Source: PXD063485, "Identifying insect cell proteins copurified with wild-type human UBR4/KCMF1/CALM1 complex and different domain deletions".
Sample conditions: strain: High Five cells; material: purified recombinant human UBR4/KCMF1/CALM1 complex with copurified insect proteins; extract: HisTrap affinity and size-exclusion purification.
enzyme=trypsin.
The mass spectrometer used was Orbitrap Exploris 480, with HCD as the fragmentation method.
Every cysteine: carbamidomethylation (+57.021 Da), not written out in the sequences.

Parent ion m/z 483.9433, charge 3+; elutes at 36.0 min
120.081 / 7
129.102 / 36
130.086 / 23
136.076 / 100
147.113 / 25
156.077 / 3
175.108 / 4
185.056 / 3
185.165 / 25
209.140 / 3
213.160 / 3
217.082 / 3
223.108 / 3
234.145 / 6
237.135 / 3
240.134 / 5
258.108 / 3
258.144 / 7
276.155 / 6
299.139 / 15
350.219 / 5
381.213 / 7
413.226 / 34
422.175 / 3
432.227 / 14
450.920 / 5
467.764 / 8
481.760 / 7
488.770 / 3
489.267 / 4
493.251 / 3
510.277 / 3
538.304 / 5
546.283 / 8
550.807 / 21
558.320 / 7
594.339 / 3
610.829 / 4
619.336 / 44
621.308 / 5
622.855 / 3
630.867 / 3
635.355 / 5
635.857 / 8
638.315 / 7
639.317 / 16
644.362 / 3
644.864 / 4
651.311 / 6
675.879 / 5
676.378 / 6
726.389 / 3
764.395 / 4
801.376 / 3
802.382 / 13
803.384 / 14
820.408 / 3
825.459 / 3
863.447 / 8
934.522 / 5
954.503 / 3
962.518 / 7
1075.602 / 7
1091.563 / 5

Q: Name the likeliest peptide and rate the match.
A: VIHVRVQEGGVEK (confidence 99%)

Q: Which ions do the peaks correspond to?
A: y1-18 129.10 | y1-17 130.09 | y1 147.11 | a2 185.17 | b2 213.16 | y2-18 258.14 | y2 276.16 | b3 350.22 | y11^3+ 413.23 | y12^3+ 450.92 | y5 489.27 | b10^2+ 538.30 | y10^2+ 550.81 | y11-17^2+ 610.83 | y11^2+ 619.34 | y12^2+ 675.88 | y12^2+ isotope 676.38 | b10 1075.60